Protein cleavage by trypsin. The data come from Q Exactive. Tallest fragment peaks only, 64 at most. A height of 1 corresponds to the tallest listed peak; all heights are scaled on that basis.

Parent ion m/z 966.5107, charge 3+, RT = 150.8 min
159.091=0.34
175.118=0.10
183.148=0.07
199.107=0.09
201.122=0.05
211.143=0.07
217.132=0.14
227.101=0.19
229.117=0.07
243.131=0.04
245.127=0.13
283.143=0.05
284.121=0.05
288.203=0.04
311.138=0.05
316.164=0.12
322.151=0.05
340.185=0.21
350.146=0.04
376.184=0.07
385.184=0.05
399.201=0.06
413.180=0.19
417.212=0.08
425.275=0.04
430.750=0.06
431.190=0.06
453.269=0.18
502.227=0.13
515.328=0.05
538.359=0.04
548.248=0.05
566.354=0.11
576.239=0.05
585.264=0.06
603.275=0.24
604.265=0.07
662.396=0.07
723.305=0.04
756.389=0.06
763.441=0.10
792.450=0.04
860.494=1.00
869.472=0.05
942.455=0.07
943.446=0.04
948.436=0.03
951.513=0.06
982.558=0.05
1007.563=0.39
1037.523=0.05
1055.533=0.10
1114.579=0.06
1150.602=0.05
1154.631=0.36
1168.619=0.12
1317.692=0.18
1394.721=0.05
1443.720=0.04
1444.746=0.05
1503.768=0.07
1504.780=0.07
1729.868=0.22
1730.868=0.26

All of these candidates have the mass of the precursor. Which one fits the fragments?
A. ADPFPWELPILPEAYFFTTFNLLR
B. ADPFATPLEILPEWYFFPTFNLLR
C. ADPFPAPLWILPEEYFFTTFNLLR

B, sequence ADPFATPLEILPEWYFFPTFNLLR.

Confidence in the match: almost certain, 99%
Peak identities:
175.118 → y1
288.203 → y2
515.328 → y4
662.396 → y5
763.441 → y6
860.494 → y7
430.750 → y7(2+)
1007.563 → y8
1154.631 → y9
1317.692 → y10
1503.768 → y11
1729.868 → y13
284.121 → b3
431.190 → b4
502.227 → b5
603.275 → b6
942.455 → b9
1055.533 → b10
1168.619 → b11
1394.721 → b13
413.180 → b4-H2O
585.264 → b6-H2O
1037.523 → b10-H2O
1150.602 → b11-H2O
183.148 → int(PL-CO)
199.107 → int(TP)
211.143 → int(PL)
217.132 → int(PF-CO)
227.101 → int(PE)
243.131 → int(LE)
245.127 → int(PF)
283.143 → int(YF-CO)
311.138 → int(YF)
316.164 → int(PFA)
322.151 → int(WY-CO)
340.185 → int(PLE)
350.146 → int(WY)
417.212 → int(PFAT)
453.269 → int(PLEI)
566.354 → int(PLEIL)
576.239 → int(PEWY)
723.305 → int(PEWYF)
159.091 → imm. W
1504.780 → y11 M+1
1730.868 → y13 M+1